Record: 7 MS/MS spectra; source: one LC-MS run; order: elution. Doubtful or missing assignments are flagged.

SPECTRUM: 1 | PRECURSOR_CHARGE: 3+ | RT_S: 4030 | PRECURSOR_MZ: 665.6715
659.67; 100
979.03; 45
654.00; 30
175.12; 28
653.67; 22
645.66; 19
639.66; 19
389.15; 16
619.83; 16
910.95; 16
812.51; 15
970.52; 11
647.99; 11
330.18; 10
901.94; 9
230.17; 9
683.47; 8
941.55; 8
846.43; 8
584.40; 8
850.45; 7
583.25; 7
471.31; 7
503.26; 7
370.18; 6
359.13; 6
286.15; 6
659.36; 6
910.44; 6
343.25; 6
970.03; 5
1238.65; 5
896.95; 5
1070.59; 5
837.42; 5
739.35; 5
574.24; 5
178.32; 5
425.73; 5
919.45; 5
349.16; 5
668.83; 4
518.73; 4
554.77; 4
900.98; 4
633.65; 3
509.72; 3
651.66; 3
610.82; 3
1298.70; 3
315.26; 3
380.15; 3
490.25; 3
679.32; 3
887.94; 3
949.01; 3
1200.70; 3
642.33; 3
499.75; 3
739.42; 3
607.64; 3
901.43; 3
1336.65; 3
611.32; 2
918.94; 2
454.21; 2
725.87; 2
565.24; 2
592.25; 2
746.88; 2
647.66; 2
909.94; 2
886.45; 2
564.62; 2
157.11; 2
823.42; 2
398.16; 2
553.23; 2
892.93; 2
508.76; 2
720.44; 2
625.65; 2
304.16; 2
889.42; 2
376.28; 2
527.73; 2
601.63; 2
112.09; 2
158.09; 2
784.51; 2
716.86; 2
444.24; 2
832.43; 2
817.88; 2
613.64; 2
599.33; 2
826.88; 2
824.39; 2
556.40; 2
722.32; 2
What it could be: no reliable match

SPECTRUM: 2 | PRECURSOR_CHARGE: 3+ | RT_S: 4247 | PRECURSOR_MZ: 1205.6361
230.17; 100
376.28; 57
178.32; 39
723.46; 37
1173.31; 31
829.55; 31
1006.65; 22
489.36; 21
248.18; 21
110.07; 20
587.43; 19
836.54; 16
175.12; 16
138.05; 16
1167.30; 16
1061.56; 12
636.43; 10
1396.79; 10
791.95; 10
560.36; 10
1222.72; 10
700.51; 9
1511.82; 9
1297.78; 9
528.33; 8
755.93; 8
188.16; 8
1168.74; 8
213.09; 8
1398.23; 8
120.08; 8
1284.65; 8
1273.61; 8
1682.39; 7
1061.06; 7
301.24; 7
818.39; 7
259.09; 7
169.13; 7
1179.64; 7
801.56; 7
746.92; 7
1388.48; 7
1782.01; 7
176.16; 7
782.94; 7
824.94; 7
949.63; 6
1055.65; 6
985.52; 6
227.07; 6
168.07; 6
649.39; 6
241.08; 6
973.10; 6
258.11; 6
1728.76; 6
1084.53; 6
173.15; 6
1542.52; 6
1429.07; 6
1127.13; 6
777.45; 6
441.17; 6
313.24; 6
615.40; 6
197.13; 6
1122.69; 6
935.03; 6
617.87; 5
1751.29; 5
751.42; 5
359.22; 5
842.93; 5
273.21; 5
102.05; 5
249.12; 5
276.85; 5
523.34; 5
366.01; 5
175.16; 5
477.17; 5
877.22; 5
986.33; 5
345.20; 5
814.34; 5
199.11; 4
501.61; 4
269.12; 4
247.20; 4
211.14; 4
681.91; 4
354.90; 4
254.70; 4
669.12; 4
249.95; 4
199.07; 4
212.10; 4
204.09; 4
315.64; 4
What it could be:
#1 (tmt)-K(tmt)IEPELEGS(ph)SAVTSHDSSTN(deam)GLISFIK(tmt), high, 90%
Fragment matches: [(102.05, "imm(E)"), (110.07, "imm(H)"), (120.08, "imm(F)"), (230.17, "tag ion"), (376.28, "y1"), (441.17, "int TSHD"), (489.36, "y2"), (528.33, "b5^2+"), (587.43, "b1"), (636.43, "y3"), (649.39, "b7^2+"), (700.51, "b2"), (723.46, "y4"), (755.93, "b10-H3PO4^2+"), (801.56, "a3"), (824.94, "y13^2+"), (829.55, "b3"), (836.54, "y5"), (935.03, "b14-H3PO4^2+"), (949.63, "y6"), (1006.65, "y7"), (1055.65, "b5"), (1061.06, "b16-H3PO4^2+"), (1061.56, "b16-H3PO4^2+ iso1"), (1168.74, "b6"), (1222.72, "y9"), (1284.65, "b21-H3PO4^2+"), (1297.78, "b7"), (1396.79, "y11"), (1511.82, "y12"), (1782.01, "b13-H3PO4")]

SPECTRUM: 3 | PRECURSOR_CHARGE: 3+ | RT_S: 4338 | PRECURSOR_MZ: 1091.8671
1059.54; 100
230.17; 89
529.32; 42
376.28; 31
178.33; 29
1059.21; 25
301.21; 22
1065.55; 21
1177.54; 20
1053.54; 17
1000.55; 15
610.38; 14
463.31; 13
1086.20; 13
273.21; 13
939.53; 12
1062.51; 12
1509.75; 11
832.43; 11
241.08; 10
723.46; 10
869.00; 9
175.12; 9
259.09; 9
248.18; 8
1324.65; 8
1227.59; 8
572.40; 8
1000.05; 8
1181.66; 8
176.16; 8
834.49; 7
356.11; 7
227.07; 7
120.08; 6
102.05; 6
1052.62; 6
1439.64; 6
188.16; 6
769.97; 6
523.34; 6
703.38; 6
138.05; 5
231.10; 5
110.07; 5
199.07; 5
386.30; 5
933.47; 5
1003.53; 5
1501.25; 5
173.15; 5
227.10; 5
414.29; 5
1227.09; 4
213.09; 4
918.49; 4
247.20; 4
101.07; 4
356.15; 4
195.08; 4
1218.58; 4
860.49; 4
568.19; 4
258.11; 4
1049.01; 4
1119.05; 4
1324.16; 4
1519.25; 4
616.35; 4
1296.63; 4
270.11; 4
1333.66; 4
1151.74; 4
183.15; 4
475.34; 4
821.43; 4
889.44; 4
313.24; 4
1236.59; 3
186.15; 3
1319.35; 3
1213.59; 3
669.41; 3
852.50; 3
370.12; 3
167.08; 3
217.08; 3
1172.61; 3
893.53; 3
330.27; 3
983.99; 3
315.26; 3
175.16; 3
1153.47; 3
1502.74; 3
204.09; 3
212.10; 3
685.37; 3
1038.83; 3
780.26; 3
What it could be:
#1 (tmt)-AIDSSETEDFDS(ph)EK(tmt)EISQ(deam)IFSK(tmt), high, 90%
Fragment matches: [(102.05, "imm(E)"), (120.08, "imm(F)"), (230.17, "tag ion"), (273.21, "a1"), (301.21, "b1"), (376.28, "y1"), (386.30, "a2"), (414.29, "b2"), (463.31, "y2"), (529.32, "b3"), (610.38, "y3"), (616.35, "b4"), (685.37, "b5-H2O"), (703.38, "b5"), (723.46, "y4"), (769.97, "y9^2+"), (832.43, "b6"), (834.49, "y10^2+"), (852.50, "y5"), (869.00, "y11-H3PO4^2+"), (933.47, "b7"), (939.53, "y6"), (1000.05, "y13-H3PO4^2+"), (1000.55, "y13-H3PO4^2+ iso1"), (1052.62, "y7"), (1059.21, "prec-H3PO4^3+"), (1062.51, "b8"), (1086.20, "prec-NH3^3+"), (1119.05, "b16-H3PO4^2+"), (1172.61, "y16-H3PO4^2+"), (1177.54, "b9"), (1181.66, "y8"), (1227.09, "b18-H3PO4^2+"), (1227.59, "b18-H3PO4^2+ iso1"), (1324.16, "y19-H3PO4^2+"), (1324.65, "y19-H3PO4^2+ iso1"), (1439.64, "b11")]

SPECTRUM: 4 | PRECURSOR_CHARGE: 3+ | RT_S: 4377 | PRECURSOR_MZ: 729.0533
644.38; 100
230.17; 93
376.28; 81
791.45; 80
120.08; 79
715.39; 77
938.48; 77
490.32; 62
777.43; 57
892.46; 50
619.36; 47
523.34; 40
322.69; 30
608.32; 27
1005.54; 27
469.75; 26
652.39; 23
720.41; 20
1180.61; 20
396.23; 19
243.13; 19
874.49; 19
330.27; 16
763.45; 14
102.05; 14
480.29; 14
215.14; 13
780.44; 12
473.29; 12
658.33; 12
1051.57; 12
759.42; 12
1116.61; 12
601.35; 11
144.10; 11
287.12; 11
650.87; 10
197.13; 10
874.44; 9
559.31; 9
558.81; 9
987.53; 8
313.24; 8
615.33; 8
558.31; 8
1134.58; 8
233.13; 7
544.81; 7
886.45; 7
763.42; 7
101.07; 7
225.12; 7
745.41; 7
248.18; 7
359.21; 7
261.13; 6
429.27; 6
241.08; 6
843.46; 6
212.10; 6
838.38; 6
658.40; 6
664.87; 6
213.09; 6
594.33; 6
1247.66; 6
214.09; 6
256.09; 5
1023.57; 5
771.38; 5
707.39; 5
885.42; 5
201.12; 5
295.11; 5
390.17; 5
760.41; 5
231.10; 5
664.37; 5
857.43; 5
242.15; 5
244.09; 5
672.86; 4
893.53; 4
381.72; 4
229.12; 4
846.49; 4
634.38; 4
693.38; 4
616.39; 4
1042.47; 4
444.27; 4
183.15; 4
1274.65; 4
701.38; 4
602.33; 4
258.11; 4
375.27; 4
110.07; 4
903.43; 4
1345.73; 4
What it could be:
#1 (tmt)-VDK(lac)FM(ox)IELDGTENK(tmt), moderate, 75%
Fragment matches: [(102.05, "imm(E)"), (120.08, "imm(F)"), (201.12, "int LD-CO"), (213.09, "int TE-H2O"), (215.14, "int IE-CO"), (225.12, "int IE-H2O"), (229.12, "int LD"), (230.17, "tag ion"), (231.10, "int TE"), (233.13, "int M(ox)I-CO"), (243.13, "int IE"), (244.09, "int EN"), (261.13, "int M(ox)I"), (295.11, "int FM(ox)"), (322.69, "b3^2+"), (376.28, "y1"), (390.17, "int M(ox)IE"), (396.23, "b4^2+"), (444.27, "b2"), (469.75, "b5^2+"), (473.29, "y2-NH3"), (490.32, "y2"), (601.35, "y3-H2O"), (602.33, "y3-NH3"), (615.33, "y9-H2O^2+"), (616.39, "a3"), (619.36, "y3"), (644.38, "b3"), (720.41, "y4"), (759.42, "y5-H2O"), (763.45, "a4"), (771.38, "y11^2+"), (777.43, "y5"), (791.45, "b4"), (874.44, "y6-H2O"), (874.49, "b5-CH4SO"), (892.46, "y6"), (938.48, "b5"), (987.53, "y7-H2O"), (1005.54, "y7"), (1023.57, "a6"), (1051.57, "b6"), (1116.61, "b7-CH4SO"), (1134.58, "y8"), (1180.61, "b7"), (1247.66, "y9")]

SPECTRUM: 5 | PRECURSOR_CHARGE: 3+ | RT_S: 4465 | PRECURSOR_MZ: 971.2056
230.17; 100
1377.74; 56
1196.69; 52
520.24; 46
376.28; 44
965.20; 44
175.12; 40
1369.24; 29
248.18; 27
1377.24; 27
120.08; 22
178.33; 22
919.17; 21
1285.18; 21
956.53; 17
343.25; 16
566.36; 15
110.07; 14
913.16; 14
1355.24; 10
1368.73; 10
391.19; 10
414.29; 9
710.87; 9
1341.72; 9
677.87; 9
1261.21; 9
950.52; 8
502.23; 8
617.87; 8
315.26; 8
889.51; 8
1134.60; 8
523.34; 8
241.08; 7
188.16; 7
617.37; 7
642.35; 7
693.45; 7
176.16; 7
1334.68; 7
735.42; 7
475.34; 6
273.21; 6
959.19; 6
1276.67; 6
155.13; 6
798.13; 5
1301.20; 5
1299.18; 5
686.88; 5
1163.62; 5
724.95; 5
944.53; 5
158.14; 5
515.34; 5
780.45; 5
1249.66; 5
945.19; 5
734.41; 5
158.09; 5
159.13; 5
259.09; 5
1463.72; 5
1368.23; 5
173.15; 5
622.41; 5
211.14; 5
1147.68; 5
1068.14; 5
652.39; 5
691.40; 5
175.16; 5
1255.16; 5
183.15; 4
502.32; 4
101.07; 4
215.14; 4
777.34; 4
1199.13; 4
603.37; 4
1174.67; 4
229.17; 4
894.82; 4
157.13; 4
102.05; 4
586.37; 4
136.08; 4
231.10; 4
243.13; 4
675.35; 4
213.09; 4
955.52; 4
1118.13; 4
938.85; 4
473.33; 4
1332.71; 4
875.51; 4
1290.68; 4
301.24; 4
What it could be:
#1 (tmt)-LATALQK(tmt)LEEAEK(tmt)AADESER plus a sodium ion in place of a proton (+21.982 Da), site not determined, high, 90%
Fragment matches: [(101.07, "imm(Q)"), (102.05, "imm(E)"), (158.09, "y1-NH3"), (175.12, "y1"), (230.17, "tag ion"), (315.26, "a1"), (343.25, "b1"), (391.19, "y3"), (414.29, "b2"), (502.23, "y4-H2O"), (515.34, "b3"), (520.24, "y4"), (586.37, "b4"), (724.95, "b9^2+"), (777.34, "y7"), (889.51, "b12^2+"), (965.20, "prec-H2O^3+"), (1068.14, "b13^2+"), (1134.60, "y8"), (1163.62, "y16^2+"), (1196.69, "b16^2+"), (1199.13, "y17^2+"), (1249.66, "y18^2+"), (1261.21, "b17^2+"), (1276.67, "y19-NH3^2+"), (1285.18, "y19^2+"), (1334.68, "y10"), (1369.24, "b19^2+"), (1463.72, "y11")]

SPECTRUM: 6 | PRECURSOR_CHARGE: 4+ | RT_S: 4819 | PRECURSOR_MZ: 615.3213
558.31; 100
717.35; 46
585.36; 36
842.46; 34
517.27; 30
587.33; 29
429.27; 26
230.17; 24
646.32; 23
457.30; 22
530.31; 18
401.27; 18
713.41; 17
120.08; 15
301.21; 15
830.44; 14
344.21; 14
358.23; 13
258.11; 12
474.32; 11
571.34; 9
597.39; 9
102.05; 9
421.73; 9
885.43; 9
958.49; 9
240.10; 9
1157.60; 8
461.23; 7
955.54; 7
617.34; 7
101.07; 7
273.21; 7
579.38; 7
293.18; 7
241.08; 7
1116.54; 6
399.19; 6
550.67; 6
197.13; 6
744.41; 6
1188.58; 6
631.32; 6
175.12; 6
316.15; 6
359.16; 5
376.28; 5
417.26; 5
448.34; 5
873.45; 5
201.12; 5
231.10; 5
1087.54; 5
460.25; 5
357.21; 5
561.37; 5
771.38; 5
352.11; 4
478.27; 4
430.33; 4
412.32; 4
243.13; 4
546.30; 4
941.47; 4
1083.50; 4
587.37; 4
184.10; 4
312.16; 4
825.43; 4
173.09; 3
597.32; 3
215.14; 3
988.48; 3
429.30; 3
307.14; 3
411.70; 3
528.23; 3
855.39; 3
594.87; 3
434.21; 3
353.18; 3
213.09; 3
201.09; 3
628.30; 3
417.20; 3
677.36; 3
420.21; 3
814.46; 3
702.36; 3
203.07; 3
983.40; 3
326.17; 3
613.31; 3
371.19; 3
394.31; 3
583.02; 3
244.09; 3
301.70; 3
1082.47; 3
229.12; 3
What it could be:
#1 (tmt)-NLQQEISDLTEQIAEGGK(succ)R, high, 90%
Fragment matches: [(101.07, "imm(Q)"), (102.05, "imm(E)"), (175.12, "y1"), (230.17, "tag ion"), (240.10, "int AEG-H2O"), (244.09, "int EGG"), (258.11, "int AEG"), (316.15, "int ISD"), (344.21, "b1"), (353.18, "int QEI-H2O"), (359.16, "int TEQ"), (371.19, "int QEI"), (417.20, "int SDLT"), (429.30, "a2"), (457.30, "b2"), (460.25, "y3"), (517.27, "y4"), (585.36, "b3"), (628.30, "y5-H2O"), (646.32, "y5"), (713.41, "b4"), (717.35, "y6"), (814.46, "a5"), (825.43, "b5-NH3"), (830.44, "y7"), (842.46, "b5"), (941.47, "y8-NH3"), (955.54, "b6"), (958.49, "y8"), (1087.54, "y9"), (1157.60, "b8"), (1188.58, "y10")]

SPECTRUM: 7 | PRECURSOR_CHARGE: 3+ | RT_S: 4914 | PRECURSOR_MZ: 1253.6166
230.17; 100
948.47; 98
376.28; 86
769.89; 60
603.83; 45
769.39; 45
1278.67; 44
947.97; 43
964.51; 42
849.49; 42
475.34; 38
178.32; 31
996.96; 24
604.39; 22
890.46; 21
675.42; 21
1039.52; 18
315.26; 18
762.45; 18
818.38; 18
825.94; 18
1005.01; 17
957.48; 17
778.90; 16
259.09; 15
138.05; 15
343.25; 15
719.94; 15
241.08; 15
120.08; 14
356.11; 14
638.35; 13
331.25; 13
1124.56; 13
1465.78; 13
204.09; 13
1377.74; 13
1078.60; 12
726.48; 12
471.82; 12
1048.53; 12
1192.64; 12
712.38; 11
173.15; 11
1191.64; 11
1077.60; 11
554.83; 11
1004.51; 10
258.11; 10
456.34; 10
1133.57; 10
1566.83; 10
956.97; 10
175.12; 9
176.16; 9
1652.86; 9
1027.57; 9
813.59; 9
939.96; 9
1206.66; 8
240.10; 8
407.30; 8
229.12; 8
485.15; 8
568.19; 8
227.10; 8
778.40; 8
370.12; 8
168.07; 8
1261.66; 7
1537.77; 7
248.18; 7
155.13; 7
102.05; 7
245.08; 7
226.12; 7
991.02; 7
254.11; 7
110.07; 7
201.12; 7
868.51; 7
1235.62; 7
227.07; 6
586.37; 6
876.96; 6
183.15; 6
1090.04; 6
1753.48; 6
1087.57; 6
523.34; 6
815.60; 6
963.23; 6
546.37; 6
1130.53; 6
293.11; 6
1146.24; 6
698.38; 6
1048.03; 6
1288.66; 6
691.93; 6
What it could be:
#1 (tmt)-ILK(tmt)EC(mmts)DS(ph)FDLEDLSTSVSNIDSSAEVK(tmt) selected as M+1, very high, 99%
Fragment matches: [(102.05, "imm(E)"), (120.08, "imm(F)"), (201.12, "int LS"), (227.07, "int ED-H2O"), (229.12, "int DL"), (230.17, "tag ion"), (245.08, "int ED"), (315.26, "a1"), (343.25, "b1"), (376.28, "y1"), (407.30, "b3^2+"), (456.34, "b2"), (471.82, "b4^2+"), (475.34, "y2"), (586.37, "y3-H2O"), (603.83, "b6^2+"), (604.39, "y3"), (638.35, "b7-H3PO4^2+"), (675.42, "y4"), (762.45, "y5"), (769.39, "b9-H3PO4^2+"), (769.89, "b9-H3PO4^2+ iso1"), (813.59, "b3"), (818.38, "b9^2+"), (825.94, "b10-H3PO4^2+"), (849.49, "y6"), (890.46, "b11-H3PO4^2+"), (947.97, "b12-H3PO4^2+"), (948.47, "b12-H3PO4^2+ iso1"), (964.51, "y7"), (996.96, "b12^2+"), (1004.51, "b13-H3PO4^2+"), (1005.01, "b13-H3PO4^2+ iso1"), (1048.03, "b14-H3PO4^2+"), (1048.53, "b14-H3PO4^2+ iso1"), (1077.60, "y8"), (1078.60, "y8 iso1"), (1191.64, "y9"), (1192.64, "y9 iso1"), (1206.66, "b6"), (1278.67, "y10"), (1377.74, "y11"), (1537.77, "b9-H3PO4"), (1652.86, "y14")]

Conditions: Species sampled: Mus musculus. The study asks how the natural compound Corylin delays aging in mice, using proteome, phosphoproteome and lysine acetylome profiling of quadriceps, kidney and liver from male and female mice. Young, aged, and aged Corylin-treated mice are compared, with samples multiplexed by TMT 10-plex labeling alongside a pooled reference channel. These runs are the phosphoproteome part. Tissue proteins extracted, trypsin digested, TMT 10-plex labeled and pooled; acetyl-lysine immunoaffinity enrichment, then TiO2 phosphopeptide enrichment of flow-through; 2D nanoLC-MS/MS on Dionex UltiMate 3000 with Orbitrap Fusion Lumos, MS2 quantification. Conditions of this sample: strain: C57BL/6J; material: quadriceps muscle; extract: TiO2 phosphopeptide enrichment (acetyl-lysine flow-through); sex: female; mixed groups: young, aged, aged + Corylin, pooled reference. The peptides come from proteins digested with trypsin. Spectrometer: Orbitrap Fusion Lumos.